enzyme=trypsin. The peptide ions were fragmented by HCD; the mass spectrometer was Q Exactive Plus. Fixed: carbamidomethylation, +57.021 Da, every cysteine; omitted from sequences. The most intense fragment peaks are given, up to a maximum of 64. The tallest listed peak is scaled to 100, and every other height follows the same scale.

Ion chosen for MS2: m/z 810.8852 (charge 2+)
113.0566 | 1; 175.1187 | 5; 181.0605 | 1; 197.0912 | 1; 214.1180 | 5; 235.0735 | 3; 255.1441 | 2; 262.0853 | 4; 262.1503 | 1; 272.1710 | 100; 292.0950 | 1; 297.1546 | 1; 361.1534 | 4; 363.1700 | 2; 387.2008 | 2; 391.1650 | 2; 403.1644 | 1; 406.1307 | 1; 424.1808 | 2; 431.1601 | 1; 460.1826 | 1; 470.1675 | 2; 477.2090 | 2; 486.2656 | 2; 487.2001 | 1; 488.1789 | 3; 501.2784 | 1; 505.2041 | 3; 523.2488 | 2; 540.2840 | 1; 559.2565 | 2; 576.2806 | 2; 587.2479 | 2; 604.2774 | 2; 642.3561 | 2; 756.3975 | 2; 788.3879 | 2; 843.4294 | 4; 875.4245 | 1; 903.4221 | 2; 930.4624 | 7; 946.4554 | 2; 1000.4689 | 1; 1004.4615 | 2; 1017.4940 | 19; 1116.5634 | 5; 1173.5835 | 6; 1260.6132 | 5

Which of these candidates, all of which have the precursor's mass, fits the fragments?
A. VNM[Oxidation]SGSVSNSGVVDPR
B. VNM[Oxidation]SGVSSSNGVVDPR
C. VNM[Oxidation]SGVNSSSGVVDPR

Choose B, VNM[Oxidation]SGVSSSNGVVDPR. b and y ions matched in the spectrum: 13 for A, 16 for B and 13 for C.

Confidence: 99%
What each peak is: y1 175.1187, y2 272.1710, y3 387.2008, y4 486.2656, y6 642.3561, y7 756.3975, y8 843.4294, y9 930.4624, y10 1017.4940, y11 1116.5634, y12 1173.5835, y13 1260.6132, b2 214.1180, b3 361.1534, b5 505.2041, b6 604.2774, y2-NH3 255.1441, y10-NH3 1000.4689, b2-NH3 197.0912, b3-CH4SO 297.1546, b4-NH3 431.1601, b5-H2O 487.2001, b5-NH3 488.1789, b6-NH3 587.2479, a5 477.2090, a6 576.2806, internal M[Oxidation]S 235.0735, internal NM[Oxidation] 262.0853, internal M[Oxidation]SG 292.0950, internal M[Oxidation]SGV 391.1650